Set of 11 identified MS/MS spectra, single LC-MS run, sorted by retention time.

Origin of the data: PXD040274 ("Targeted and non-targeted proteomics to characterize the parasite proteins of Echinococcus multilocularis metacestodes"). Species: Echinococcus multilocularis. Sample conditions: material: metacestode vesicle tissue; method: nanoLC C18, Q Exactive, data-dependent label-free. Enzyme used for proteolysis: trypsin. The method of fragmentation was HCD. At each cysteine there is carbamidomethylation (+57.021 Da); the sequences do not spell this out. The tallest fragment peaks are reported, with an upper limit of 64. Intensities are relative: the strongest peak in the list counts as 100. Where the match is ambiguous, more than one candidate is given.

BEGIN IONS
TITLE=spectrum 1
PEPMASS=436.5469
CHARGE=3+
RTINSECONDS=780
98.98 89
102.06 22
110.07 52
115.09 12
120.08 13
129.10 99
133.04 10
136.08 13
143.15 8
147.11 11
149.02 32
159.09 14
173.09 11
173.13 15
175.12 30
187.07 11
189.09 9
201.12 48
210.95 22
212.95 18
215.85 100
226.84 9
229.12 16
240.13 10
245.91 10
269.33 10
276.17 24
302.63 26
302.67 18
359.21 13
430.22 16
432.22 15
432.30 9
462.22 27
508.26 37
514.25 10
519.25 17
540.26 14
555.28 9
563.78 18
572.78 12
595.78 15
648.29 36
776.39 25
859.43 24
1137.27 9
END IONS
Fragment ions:
| m/z | ion |
|---|---|
| 175.12 | y1 |
| 276.17 | y2 |
| 519.25 | y4 |
| 648.29 | y5 |
| 776.39 | y6 |
| 462.22 | y7++ |
| 540.26 | y9++ |
| 229.12 | b2 |
| 859.43 | y7-CH4SO |
| 430.22 | y7-CH4SO++ |
| 508.26 | y9-CH4SO++ |
| 595.78 | y10-H2O++ |
| 201.12 | a2 |
| 102.06 | E immonium |
Call: VEGVM(ox)KENETR
P(correct): 99%
Lower-ranked matches: none

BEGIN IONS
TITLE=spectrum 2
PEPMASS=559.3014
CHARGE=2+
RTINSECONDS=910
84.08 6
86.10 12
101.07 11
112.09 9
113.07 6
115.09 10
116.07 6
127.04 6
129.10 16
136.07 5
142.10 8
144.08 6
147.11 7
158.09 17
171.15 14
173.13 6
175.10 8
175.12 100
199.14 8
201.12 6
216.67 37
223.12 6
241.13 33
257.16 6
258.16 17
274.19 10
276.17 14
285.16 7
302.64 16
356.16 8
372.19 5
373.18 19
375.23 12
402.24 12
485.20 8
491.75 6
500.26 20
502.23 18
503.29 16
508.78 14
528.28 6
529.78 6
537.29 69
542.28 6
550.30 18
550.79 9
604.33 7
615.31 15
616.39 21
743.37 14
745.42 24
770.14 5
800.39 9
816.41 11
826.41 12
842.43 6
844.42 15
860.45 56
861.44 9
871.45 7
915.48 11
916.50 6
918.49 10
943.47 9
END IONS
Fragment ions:
| m/z | ion |
|---|---|
| 175.12 | y1 |
| 274.19 | y2 |
| 375.23 | y3 |
| 503.29 | y4 |
| 745.42 | y6 |
| 860.45 | y7 |
| 508.78 | y8++ |
| 258.16 | b2 |
| 373.18 | b3 |
| 502.23 | b4 |
| 615.31 | b5 |
| 743.37 | b6 |
| 372.19 | b6++ |
| 844.42 | b7 |
| 158.09 | y1-NH3 |
| 257.16 | y2-NH3 |
| 842.43 | y7-H2O |
| 500.26 | y8-NH3++ |
| 241.13 | b2-NH3 |
| 356.16 | b3-NH3 |
| 485.20 | b4-NH3 |
| 826.41 | b7-H2O |
| 816.41 | a7 |
| 550.30 | prec-H2O++ |
| 550.79 | prec-NH3++ |
| 173.13 | internal-TV-CO |
| 201.12 | internal-TV |
| 86.10 | L/I immonium |
| 101.07 | Q immonium |
| 112.09 | R-NH3 immonium |
Call: TRDEIQTVR
P(correct): 99%
Lower-ranked matches: none

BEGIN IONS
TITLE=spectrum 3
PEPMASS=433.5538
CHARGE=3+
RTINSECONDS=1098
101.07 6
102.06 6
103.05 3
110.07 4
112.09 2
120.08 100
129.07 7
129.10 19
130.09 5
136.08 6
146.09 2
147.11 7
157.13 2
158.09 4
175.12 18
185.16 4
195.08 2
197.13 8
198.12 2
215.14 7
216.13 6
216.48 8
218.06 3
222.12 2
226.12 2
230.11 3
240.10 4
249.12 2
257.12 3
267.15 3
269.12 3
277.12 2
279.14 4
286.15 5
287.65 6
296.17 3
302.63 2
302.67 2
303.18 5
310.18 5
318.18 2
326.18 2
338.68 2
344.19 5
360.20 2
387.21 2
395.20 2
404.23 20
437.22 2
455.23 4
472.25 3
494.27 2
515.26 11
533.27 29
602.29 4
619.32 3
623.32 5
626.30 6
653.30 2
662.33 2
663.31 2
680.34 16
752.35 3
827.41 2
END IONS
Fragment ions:
| m/z | ion |
|---|---|
| 175.12 | y1 |
| 303.18 | y2 |
| 404.23 | y3 |
| 533.27 | y4 |
| 680.34 | y5 |
| 827.41 | y6 |
| 216.13 | b2 |
| 344.19 | b3 |
| 472.25 | b4 |
| 619.32 | b5 |
| 158.09 | y1-NH3 |
| 286.15 | y2-NH3 |
| 515.26 | y4-H2O |
| 662.33 | y5-H2O |
| 663.31 | y5-NH3 |
| 198.12 | b2-H2O |
| 326.18 | b3-H2O |
| 455.23 | b4-NH3 |
| 602.29 | b5-NH3 |
| 230.11 | internal-TQ |
| 249.12 | internal-FE-CO |
| 257.12 | internal-QQ |
| 277.12 | internal-FE |
| 101.07 | Q immonium |
| 102.06 | E immonium |
| 112.09 | R-NH3 immonium |
| 120.08 | F immonium |
Call: SKQQFFETQR
P(correct): 98%
Lower-ranked matches: none

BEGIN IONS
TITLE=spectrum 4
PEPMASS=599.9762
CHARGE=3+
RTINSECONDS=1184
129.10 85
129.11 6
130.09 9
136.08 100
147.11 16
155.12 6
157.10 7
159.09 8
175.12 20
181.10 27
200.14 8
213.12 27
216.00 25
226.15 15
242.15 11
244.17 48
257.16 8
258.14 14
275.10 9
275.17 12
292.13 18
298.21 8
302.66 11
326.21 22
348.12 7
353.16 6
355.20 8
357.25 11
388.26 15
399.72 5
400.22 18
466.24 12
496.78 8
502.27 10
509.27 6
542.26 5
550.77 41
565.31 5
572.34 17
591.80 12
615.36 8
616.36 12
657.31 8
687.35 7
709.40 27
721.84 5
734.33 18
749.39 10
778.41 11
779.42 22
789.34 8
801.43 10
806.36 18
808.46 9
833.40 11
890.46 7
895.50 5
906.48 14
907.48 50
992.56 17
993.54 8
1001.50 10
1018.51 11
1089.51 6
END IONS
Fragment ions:
| m/z | ion |
|---|---|
| 147.11 | y1 |
| 244.17 | y2 |
| 357.25 | y3 |
| 572.34 | y5 |
| 709.40 | y6 |
| 355.20 | y6++ |
| 808.46 | y7 |
| 895.50 | y8 |
| 992.56 | y9 |
| 496.78 | y9++ |
| 200.14 | b2 |
| 806.36 | b7 |
| 1089.51 | b10 |
| 657.31 | b12++ |
| 129.10 | y1-H2O |
| 130.09 | y1-NH3 |
| 226.15 | y2-H2O |
| 789.34 | b7-NH3 |
| 353.16 | internal-HSQ |
| 466.24 | internal-HSQL |
Call: KAFSEENPSVHSQLPK
P(correct): 99%
Lower-ranked matches: none

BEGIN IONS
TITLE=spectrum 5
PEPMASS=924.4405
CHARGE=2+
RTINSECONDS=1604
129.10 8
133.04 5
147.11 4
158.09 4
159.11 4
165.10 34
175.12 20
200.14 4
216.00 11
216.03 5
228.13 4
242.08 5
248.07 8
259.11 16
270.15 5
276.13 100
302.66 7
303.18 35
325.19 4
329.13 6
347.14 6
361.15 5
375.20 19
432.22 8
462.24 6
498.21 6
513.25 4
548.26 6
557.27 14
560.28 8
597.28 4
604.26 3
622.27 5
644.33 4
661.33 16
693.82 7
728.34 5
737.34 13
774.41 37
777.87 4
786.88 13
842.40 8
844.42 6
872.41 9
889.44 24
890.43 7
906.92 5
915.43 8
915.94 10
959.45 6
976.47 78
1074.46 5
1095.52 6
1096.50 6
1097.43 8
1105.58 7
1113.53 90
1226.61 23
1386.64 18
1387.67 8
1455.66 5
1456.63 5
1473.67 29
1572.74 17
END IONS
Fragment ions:
| m/z | ion |
|---|---|
| 175.12 | y1 |
| 303.18 | y2 |
| 432.22 | y3 |
| 560.28 | y4 |
| 661.33 | y5 |
| 774.41 | y6 |
| 889.44 | y7 |
| 976.47 | y8 |
| 1113.53 | y9 |
| 557.27 | y9++ |
| 1226.61 | y10 |
| 1386.64 | y11 |
| 693.82 | y11++ |
| 1473.67 | y12 |
| 737.34 | y12++ |
| 1572.74 | y13 |
| 786.88 | y13++ |
| 276.13 | b2 |
| 375.20 | b3 |
| 462.24 | b4 |
| 622.27 | b5 |
| 872.41 | b7 |
| 959.45 | b8 |
| 1074.46 | b9 |
| 158.09 | y1-NH3 |
| 1095.52 | y9-H2O |
| 1096.50 | y9-NH3 |
| 548.26 | y9-H2O++ |
| 1455.66 | y12-H2O |
| 728.34 | y12-H2O++ |
| 777.87 | y13-H2O++ |
| 842.40 | y14-NH3++ |
| 259.11 | b2-NH3 |
| 604.26 | b5-H2O |
| 844.42 | a7 |
| 915.43 | prec-H2O++ |
| 200.14 | internal-QV-CO |
| 228.13 | internal-QV |
| 248.07 | internal-SC |
| 329.13 | internal-VSC-H2O |
| 347.14 | internal-VSC |
| 361.15 | internal-SCI |
| 498.21 | internal-SCIH |
| 133.04 | C(cam) immonium |
| 915.94 | prec-H2O++ isotope |
Call: FQVSCIHSDLTQEQR
P(correct): 99%
Lower-ranked matches: none

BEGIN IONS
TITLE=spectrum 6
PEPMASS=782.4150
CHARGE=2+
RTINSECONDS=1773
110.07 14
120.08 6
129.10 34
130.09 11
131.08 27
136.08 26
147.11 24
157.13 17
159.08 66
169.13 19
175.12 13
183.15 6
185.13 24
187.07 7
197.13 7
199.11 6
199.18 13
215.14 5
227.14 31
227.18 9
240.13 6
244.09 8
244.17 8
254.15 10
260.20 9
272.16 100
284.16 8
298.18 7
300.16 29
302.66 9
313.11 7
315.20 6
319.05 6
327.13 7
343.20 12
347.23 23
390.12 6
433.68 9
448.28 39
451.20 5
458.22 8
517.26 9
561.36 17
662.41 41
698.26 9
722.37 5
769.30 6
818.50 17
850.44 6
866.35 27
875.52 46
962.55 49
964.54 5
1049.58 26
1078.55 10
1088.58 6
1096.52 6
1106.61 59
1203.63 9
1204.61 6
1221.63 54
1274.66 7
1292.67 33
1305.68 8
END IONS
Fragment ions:
| m/z | ion |
|---|---|
| 147.11 | y1 |
| 260.20 | y2 |
| 347.23 | y3 |
| 448.28 | y4 |
| 561.36 | y5 |
| 662.41 | y6 |
| 818.50 | y8 |
| 875.52 | y9 |
| 962.55 | y10 |
| 1049.58 | y11 |
| 1106.61 | y12 |
| 1221.63 | y13 |
| 1292.67 | y14 |
| 159.08 | b2 |
| 272.16 | b3 |
| 343.20 | b4 |
| 458.22 | b5 |
| 129.10 | y1-H2O |
| 130.09 | y1-NH3 |
| 1203.63 | y13-H2O |
| 1204.61 | y13-NH3 |
| 1274.66 | y14-H2O |
| 254.15 | b3-H2O |
| 131.08 | a2 |
| 244.17 | a3 |
| 315.20 | a4 |
| 157.13 | internal-AL-CO |
| 185.13 | internal-AL |
| 187.07 | internal-AD |
| 197.13 | internal-TL-H2O |
| 215.14 | internal-TL |
| 244.09 | internal-ADG |
| 300.16 | internal-LAD |
Call: SALADGSSGGVTLTSLK
P(correct): 99%
Lower-ranked matches: none

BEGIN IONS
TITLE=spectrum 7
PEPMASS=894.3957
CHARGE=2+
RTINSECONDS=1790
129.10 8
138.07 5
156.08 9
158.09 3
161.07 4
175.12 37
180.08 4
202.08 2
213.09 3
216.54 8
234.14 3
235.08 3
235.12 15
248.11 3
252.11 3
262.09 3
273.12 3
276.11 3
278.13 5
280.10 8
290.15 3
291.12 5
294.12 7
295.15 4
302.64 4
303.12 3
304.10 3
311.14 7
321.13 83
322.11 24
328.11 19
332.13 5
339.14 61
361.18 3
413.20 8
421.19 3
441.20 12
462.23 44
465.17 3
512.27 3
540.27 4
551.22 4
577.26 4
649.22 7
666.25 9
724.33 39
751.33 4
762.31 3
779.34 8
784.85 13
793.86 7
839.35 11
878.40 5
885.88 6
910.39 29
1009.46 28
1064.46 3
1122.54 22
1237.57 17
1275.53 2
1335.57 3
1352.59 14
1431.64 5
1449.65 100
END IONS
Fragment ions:
| m/z | ion |
|---|---|
| 175.12 | y1 |
| 290.15 | y2 |
| 361.18 | y3 |
| 462.23 | y4 |
| 577.26 | y5 |
| 724.33 | y6 |
| 839.35 | y7 |
| 910.39 | y8 |
| 1009.46 | y9 |
| 1122.54 | y10 |
| 1237.57 | y11 |
| 1352.59 | y12 |
| 1449.65 | y13 |
| 793.86 | y14++ |
| 202.08 | b2 |
| 339.14 | b3 |
| 551.22 | b5 |
| 666.25 | b6 |
| 779.34 | b7 |
| 878.40 | b8 |
| 1064.46 | b10 |
| 158.09 | y1-NH3 |
| 273.12 | y2-NH3 |
| 1335.57 | y12-NH3 |
| 1431.64 | y13-H2O |
| 784.85 | y14-H2O++ |
| 321.13 | b3-H2O |
| 322.11 | b3-NH3 |
| 649.22 | b6-NH3 |
| 762.31 | b7-NH3 |
| 311.14 | a3 |
| 751.33 | a7 |
| 885.88 | prec-NH3++ |
| 213.09 | internal-PD |
| 235.12 | internal-HP |
| 252.11 | internal-NH |
| 328.11 | internal-PDD |
| 441.20 | internal-PDDI |
| 465.17 | internal-HPDD |
| 540.27 | internal-PDDIV |
Call: SNHPDDIVADFDTADR
P(correct): 99%
Lower-ranked matches: none

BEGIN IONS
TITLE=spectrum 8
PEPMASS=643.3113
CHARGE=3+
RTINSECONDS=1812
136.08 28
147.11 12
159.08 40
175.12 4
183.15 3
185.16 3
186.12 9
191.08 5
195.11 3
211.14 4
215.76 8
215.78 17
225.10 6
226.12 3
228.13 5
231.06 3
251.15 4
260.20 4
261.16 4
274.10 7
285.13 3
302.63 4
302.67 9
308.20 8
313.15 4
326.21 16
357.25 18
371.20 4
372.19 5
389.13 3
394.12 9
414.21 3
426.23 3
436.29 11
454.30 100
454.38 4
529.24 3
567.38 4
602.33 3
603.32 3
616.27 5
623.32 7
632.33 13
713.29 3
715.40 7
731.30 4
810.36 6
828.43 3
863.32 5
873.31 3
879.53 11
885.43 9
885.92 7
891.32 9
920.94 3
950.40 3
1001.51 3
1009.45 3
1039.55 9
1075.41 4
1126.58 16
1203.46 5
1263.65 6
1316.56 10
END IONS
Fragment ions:
| m/z | ion |
|---|---|
| 147.11 | y1 |
| 260.20 | y2 |
| 357.25 | y3 |
| 454.30 | y4 |
| 567.38 | y5 |
| 879.53 | y8 |
| 1039.55 | y9 |
| 1126.58 | y10 |
| 1263.65 | y11 |
| 632.33 | y11++ |
| 885.43 | y15++ |
| 920.94 | y16++ |
| 159.08 | b2 |
| 274.10 | b3 |
| 389.13 | b4 |
| 436.29 | y4-H2O |
| 623.32 | y11-H2O++ |
| 183.15 | internal-LP-CO |
| 195.11 | internal-PP |
| 211.14 | internal-LP |
| 225.10 | internal-HS |
| 231.06 | internal-DD |
| 251.15 | internal-LH |
| 308.20 | internal-LPP |
| 313.15 | internal-PSQ |
| 394.12 | internal-DDY |
| 414.21 | internal-YLH |
| 426.23 | internal-PSQL |
| 529.24 | internal-DYLH |
| 136.08 | Y immonium |
Call: SADDYLHSCPSQLPPLK
P(correct): 99%
Lower-ranked matches: none

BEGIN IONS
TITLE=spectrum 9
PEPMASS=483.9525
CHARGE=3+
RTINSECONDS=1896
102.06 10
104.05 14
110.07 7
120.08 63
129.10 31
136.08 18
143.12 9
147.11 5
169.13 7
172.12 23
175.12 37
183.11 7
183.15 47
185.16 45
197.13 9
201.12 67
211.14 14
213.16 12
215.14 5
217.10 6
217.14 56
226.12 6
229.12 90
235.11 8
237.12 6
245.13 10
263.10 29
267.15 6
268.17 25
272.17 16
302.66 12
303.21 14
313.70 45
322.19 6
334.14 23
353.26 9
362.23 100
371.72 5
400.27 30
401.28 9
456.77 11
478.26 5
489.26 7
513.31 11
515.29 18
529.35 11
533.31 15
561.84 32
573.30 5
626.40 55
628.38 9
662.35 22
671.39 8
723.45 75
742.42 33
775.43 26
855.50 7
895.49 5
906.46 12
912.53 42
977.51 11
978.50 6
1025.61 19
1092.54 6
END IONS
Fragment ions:
| m/z | ion |
|---|---|
| 175.12 | y1 |
| 272.17 | y2 |
| 400.27 | y3 |
| 515.29 | y4 |
| 628.38 | y5 |
| 742.42 | y6 |
| 371.72 | y6++ |
| 855.50 | y7 |
| 912.53 | y8 |
| 456.77 | y8++ |
| 1025.61 | y9 |
| 513.31 | y9++ |
| 561.84 | y10++ |
| 229.12 | b2 |
| 201.12 | a2 |
| 268.17 | internal-PLG |
| 102.06 | E immonium |
Call: VEVPLGINIDKPR
P(correct): 99%
Lower-ranked matches: none
Probably co-isolated: VIFDAMLETEKR [z=3] - b2 213.16, y2 303.21, y4 533.31, y5 662.35, y6 775.43, y8 977.51, y9 1092.54

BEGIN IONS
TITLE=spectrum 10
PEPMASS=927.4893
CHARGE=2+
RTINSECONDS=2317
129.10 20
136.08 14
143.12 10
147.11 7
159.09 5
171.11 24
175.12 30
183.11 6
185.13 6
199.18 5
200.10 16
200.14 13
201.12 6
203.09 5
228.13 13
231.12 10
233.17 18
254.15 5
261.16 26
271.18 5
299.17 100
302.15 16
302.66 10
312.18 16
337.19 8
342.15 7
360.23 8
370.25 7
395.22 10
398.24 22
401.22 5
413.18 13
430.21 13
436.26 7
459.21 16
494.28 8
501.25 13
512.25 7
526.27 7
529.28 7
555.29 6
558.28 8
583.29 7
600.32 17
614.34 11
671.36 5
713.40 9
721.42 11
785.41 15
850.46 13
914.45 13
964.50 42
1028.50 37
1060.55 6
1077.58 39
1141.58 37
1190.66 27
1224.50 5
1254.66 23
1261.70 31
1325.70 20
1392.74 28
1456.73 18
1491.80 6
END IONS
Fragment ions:
| m/z | ion |
|---|---|
| 175.12 | y1 |
| 312.18 | y2 |
| 459.21 | y3 |
| 558.28 | y4 |
| 671.36 | y5 |
| 785.41 | y6 |
| 914.45 | y7 |
| 1028.50 | y8 |
| 1141.58 | y9 |
| 1254.66 | y10 |
| 1325.70 | y11 |
| 171.11 | b2 |
| 299.17 | b3 |
| 398.24 | b4 |
| 529.28 | b5 |
| 600.32 | b6 |
| 713.40 | b7 |
| 395.22 | y3-CH4SO |
| 494.28 | y4-CH4SO |
| 964.50 | y8-CH4SO |
| 1077.58 | y9-CH4SO |
| 1190.66 | y10-CH4SO |
| 1261.70 | y11-CH4SO |
| 1392.74 | y12-CH4SO |
| 512.25 | b5-NH3 |
| 583.29 | b6-NH3 |
| 143.12 | a2 |
| 271.18 | a3 |
| 370.25 | a4 |
| 185.13 | internal-AL |
| 200.10 | internal-AQ |
| 200.14 | internal-QV-CO |
| 203.09 | internal-MA |
| 228.13 | internal-QV |
| 231.12 | internal-VM |
| 302.15 | internal-VMA |
| 430.21 | internal-AQVM |
Call: VAQVMALLNENLVM(ox)HR
P(correct): 99%
Lower-ranked matches: none

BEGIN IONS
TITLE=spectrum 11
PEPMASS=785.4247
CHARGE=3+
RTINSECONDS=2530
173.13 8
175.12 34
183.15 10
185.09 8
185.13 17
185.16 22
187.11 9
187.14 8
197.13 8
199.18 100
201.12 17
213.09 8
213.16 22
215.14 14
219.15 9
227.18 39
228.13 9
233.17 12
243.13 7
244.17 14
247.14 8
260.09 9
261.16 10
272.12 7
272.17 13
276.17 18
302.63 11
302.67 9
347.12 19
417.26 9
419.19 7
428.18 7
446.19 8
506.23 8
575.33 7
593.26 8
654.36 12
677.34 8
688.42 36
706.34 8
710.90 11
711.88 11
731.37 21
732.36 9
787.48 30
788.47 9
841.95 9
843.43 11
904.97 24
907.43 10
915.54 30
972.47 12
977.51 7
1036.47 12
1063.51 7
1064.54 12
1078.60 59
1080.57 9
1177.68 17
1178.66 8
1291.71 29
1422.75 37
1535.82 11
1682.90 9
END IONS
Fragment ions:
| m/z | ion |
|---|---|
| 175.12 | y1 |
| 417.26 | y3 |
| 688.42 | y6 |
| 787.48 | y7 |
| 915.54 | y8 |
| 1078.60 | y9 |
| 1177.68 | y10 |
| 1291.71 | y11 |
| 1422.75 | y12 |
| 711.88 | y12++ |
| 1535.82 | y13 |
| 1682.90 | y14 |
| 841.95 | y14++ |
| 977.51 | y17++ |
| 1064.54 | y19++ |
| 227.18 | b2 |
| 199.18 | a2 |
| 173.13 | internal-LS-CO |
| 185.13 | internal-AI |
| 187.11 | internal-VS |
| 201.12 | internal-LS |
| 219.15 | internal-VF-CO |
| 228.13 | internal-QV |
| 233.17 | internal-FI-CO |
| 247.14 | internal-VF |
| 260.09 | internal-SGD |
| 261.16 | internal-FI |
| 272.12 | internal-GDV |
| 347.12 | internal-SSGD |
| 419.19 | internal-GDVF |
Call: ILSSGDVFIMNVYQVSAINKR
P(correct): 99%
Lower-ranked matches: none